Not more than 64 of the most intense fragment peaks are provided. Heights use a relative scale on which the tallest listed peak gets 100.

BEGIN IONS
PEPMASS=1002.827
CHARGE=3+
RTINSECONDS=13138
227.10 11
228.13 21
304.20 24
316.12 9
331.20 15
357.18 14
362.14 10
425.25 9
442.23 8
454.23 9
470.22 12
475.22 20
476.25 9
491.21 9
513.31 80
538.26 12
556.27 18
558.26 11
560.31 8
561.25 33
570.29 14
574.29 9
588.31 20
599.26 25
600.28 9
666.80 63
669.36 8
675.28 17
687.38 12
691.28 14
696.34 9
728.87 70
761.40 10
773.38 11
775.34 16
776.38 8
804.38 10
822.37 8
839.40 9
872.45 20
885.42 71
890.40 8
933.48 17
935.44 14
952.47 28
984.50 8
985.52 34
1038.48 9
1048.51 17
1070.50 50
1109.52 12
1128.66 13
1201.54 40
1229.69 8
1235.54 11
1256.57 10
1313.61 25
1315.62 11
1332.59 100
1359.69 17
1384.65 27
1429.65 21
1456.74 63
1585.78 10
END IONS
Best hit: ELQNAPDAIPESGVEPPTLDTAWVEATR, highly likely, 90%
Share of listed intensity explained: 24%
Bond coverage: 9 of 27
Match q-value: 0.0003
Organism: Callithrix jacchus
Order not fixed by the main ion series: E1-A5, P6-I9, P10-V14, P17-L19, T21-A22, W23-V24, E25-R28
Fragment ions: 476.25 is y4 | 538.26 is b5-H2O | 556.27 is b5 | 599.26 is internal PESGVE | 728.87 is y13²⁺ | 761.40 is y6 | 822.37 is b8-NH3 | 933.48 is y8 | 935.44 is b9-NH3 | 952.47 is b9 | 1048.51 is y9 | 1359.69 is y12 | 1456.74 is y13 | 1585.78 is y14

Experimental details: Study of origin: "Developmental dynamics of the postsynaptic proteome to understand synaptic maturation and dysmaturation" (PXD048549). Organisms in this study: Callithrix jacchus and Mus musculus. Digestion was done with trypsin. The fragmentation method was HCD, and the measurements were made on Q Exactive HF-X.